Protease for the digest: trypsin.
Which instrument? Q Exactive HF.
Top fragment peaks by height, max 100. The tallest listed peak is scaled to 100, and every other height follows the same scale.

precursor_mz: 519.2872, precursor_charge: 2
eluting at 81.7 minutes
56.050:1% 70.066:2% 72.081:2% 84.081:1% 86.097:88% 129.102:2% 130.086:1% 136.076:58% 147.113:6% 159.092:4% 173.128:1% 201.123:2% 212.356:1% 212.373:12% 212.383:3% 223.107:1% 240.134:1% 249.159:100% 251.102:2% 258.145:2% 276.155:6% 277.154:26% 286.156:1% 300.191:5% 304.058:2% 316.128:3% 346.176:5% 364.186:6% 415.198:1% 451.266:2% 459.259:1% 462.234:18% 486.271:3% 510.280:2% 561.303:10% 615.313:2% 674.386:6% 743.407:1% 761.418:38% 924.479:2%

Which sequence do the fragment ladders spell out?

The neutral mass is 1036.560 Da for the 2+ precursor at m/z 519.2872.

The y ladder begins at 19.018 (water plus a proton) and is read from the C-terminus:
y1 147.113: +128.095 = K
y2 276.155: +129.042 = E
y3 462.234: +186.079 = W
y4 561.303: +99.069 = V
y5 674.386: +113.083 = L/I
y6 761.418: +87.032 = S
y7 924.479: +163.061 = Y
Step from the last y ion to MH+: 113.09 = L/I

b ions, from the N-terminus, starting at a proton (1.007):
b2 277.154: +276.147 = tentatively L/I + Y, order unknown
b3 364.186: +87.032 = S

matched_peptide = LYSLVWEK; calculated_mass = 1036.559 Da. Caveat: nothing in these steps tells L from I.

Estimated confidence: very high
Fragment ions: V immonium = 72.08, K-NH3 immonium = 84.08, L/I immonium = 86.10, y1-H2O+ = 129.10, y1-NH3+ = 130.09, Y immonium = 136.08, y1+ = 147.11, W immonium = 159.09, int SL-CO = 173.13, int SL = 201.12, int YS-CO = 223.11, a2+ = 249.16, int YS = 251.10, y2-H2O+ = 258.15, y2+ = 276.16, b2+ = 277.15, int VW = 286.16, int SLV = 300.19, int WE = 316.13, b3-H2O+ = 346.18, b3+ = 364.19, int VWE = 415.20, b4-H2O+ = 459.26, y3+ = 462.23, int SLVW = 486.27, prec-H2O++ = 510.28, y4+ = 561.30, y5+ = 674.39, y6-H2O+ = 743.41, y6+ = 761.42, y7+ = 924.48